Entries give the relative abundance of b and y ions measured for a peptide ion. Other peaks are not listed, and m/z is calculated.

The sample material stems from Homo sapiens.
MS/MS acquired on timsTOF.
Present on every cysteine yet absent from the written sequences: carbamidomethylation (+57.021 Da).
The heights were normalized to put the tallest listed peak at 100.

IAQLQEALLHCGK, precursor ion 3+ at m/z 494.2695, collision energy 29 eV
1055.53: 100% "y9+"
927.47: 42% "y8+"
798.43: 76% "y7+"
614.31: 70% "y5+"
501.22: 62% "y4+"
251.12: 70% "y4++"

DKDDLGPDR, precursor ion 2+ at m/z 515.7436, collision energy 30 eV
856.37: 32% "b8+"
787.36: 100% "y7+"
741.34: 39% "b7+"
672.33: 36% "y6+"
644.29: 31% "b6+"
587.27: 27% "b5+"
557.30: 28% "y5+"
474.18: 45% "b4+"
444.22: 39% "y4+"
387.20: 36% "y3+"
359.16: 28% "b3+"
244.13: 29% "b2+"

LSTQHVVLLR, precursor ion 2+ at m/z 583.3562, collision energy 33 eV
991.59: 24% "b9+"
878.51: 4% "b8+"
736.48: 18% "y6+"
666.36: 33% "b6+"
500.36: 100% "y4+"
430.23: 77% "b4+"
288.20: 42% "y2+"